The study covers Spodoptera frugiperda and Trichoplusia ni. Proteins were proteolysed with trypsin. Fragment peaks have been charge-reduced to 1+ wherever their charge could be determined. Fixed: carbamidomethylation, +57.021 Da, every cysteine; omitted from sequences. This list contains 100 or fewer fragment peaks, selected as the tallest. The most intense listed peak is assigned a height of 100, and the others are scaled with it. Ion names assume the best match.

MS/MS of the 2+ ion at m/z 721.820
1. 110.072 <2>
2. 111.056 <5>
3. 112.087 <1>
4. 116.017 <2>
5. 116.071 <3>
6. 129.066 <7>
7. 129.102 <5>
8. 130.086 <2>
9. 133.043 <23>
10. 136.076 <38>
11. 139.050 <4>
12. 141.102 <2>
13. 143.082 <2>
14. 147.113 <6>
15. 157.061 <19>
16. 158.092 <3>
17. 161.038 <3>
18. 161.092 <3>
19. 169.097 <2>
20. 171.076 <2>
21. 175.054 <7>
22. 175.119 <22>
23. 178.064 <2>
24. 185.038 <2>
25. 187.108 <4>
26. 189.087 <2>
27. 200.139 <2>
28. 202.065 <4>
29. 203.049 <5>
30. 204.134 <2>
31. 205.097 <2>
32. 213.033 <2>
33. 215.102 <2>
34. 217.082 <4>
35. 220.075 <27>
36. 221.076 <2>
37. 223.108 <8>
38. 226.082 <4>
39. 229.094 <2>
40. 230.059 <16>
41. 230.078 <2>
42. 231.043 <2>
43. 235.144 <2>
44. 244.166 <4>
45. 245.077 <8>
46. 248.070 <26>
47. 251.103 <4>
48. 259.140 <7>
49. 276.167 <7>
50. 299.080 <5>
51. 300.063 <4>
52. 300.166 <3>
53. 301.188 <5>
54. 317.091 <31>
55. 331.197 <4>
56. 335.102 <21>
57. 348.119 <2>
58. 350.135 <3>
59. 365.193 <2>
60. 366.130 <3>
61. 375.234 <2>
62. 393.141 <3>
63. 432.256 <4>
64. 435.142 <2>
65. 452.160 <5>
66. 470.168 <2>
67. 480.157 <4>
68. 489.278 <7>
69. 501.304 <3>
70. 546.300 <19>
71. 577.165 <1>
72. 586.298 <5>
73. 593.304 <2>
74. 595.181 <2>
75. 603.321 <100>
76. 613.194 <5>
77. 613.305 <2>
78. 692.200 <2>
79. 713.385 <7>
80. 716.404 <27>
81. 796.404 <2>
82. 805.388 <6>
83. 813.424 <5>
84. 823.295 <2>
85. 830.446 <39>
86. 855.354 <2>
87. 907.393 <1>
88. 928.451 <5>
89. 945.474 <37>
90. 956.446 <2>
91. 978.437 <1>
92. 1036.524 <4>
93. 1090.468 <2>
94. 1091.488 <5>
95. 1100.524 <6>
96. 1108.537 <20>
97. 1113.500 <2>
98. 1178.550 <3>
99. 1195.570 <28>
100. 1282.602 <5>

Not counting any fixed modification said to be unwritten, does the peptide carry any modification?
No, there is none to report.

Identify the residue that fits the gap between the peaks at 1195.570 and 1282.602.
For a gap of 87.032, the match is serine (S), with residue mass 87.032.

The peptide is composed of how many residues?
The peptide is 14 residues long.

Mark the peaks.
y1 +R 175.119; y2 +T 276.167; y3 +V 375.234; y4 +G 432.256; y5 +G 489.278; y6 +G 546.300; y7 +G 603.321; y8 +L 716.404; y9 +N 830.446; y10 +D 945.474; y11 +Y 1108.537; y12 +S 1195.570; y13 +S 1282.602; b2 +CS 248.070; b3 +S 335.102; b5 +YD 613.194; y1-NH3 158.092; y2-NH3 259.140; y7-NH3 586.298; y9-NH3 813.424; y10-NH3 928.451; y12-NH3 1178.550; b2-H2O 230.059; b3-H2O 317.091; b4-H2O 480.157; b5-H2O 595.181; b7-NH3 823.295; a1 133.043; a2 220.075; int(SY-CO) 223.108; int(GGGG) 229.094; int(DN) 230.078; int(SY) 251.103; int(SYD-H2O) 348.119; int(SYD) 366.130; int(YDN) 393.141; R-NH3 immonium 112.087; Y immonium 136.076

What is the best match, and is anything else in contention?
CSSYDNLGGGGVTR
Reliability: near certain, 99%

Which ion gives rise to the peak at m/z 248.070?
The signal at m/z 248.070 is annotated b2: the first 2 residues (CS), charge 1+.

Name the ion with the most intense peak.
m/z 603.321 = y7; the last 7 residues (GGGGVTR), charge 1+.

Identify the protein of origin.
ADP-ribosylation factor GTPase-activating protein 2 (LOC118271031, A0A9R0D700, Spodoptera frugiperda), residues 364 to 377; number of other genes with the same peptide: 1.

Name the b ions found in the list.
b2, b3 and b5.